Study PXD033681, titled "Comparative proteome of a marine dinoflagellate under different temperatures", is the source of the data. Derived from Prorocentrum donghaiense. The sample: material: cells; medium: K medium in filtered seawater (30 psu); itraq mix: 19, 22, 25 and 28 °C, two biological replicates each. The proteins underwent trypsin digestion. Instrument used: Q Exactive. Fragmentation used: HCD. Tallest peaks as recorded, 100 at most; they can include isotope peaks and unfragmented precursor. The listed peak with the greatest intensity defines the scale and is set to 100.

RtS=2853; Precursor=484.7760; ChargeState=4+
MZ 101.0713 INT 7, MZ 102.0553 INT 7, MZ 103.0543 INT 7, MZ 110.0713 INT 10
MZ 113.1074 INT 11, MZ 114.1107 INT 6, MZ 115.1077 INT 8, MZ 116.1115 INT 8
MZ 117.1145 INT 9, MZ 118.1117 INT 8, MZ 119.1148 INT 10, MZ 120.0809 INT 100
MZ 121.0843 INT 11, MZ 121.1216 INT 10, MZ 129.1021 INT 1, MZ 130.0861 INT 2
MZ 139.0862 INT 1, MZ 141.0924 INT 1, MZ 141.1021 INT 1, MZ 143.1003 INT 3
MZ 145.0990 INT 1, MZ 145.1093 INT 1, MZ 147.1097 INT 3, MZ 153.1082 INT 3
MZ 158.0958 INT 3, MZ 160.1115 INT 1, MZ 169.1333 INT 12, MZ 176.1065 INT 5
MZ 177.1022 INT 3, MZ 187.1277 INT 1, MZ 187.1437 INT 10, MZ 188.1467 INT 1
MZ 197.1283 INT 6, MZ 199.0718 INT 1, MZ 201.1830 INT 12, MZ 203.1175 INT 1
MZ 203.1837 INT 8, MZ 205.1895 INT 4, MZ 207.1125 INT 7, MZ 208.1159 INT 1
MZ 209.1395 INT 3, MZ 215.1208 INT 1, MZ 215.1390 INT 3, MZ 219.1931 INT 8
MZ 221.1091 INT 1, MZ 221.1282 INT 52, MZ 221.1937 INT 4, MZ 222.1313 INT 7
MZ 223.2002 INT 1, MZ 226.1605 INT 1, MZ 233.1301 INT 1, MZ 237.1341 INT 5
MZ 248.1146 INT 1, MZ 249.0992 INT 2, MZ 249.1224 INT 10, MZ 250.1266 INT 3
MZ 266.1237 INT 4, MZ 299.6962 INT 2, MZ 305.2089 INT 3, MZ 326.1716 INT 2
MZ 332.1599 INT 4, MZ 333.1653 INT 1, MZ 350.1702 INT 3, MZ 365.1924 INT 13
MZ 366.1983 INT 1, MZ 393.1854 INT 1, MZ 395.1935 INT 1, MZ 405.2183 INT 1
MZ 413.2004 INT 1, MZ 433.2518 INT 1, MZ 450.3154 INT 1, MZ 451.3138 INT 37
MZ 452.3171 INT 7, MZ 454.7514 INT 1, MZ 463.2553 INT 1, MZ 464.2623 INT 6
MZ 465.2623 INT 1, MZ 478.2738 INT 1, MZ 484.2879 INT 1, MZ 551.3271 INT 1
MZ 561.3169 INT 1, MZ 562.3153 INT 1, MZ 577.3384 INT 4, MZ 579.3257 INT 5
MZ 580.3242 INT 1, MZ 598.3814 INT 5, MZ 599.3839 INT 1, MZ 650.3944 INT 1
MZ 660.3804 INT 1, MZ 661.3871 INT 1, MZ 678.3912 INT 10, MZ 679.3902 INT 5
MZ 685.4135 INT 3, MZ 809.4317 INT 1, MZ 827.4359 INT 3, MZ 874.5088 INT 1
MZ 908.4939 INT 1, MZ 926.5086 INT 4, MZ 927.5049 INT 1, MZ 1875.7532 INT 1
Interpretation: TFTLVQHVPVESFK[iTRAQ8plex]
Confidence: firm
Monoisotopic mass: 1935.0773 Da | Explained intensity: 49% | Residues the ladder does not order: T1-F2, Q6-H7, P9-E11
Fragment ions:
101.0713: imm Q
102.0553: imm E
110.0713: imm H
113.1074: reporter
114.1107: reporter
115.1077: reporter
116.1115: reporter
117.1145: reporter
118.1117: reporter
119.1148: reporter
121.1216: reporter
221.1282: a2
222.1313: a2 iso1
226.1605: y1^2+
249.1224: b2
250.1266: b2 iso1
299.6962: y2^2+
305.2089: cleaved tag
326.1716: int(PVE)
332.1599: b3-H2O
333.1653: b3-H2O iso1
350.1702: b3
365.1924: int(VQH)
366.1983: int(VQH) iso1
405.2183: b7-H2O^2+
413.2004: int(PVES)
433.2518: int(HVPV)
451.3138: y1
452.3171: y1 iso1
454.7514: b8-H2O^2+
463.2553: b4
464.2623: int(VQHV)
465.2623: int(VQHV) iso1
478.2738: int(LVQH)
562.3153: b5
598.3814: y2
599.3839: y2 iso1
685.4135: y3
809.4317: b7-H2O
827.4359: b7
908.4939: b8-H2O
926.5086: b8
927.5049: b8 iso1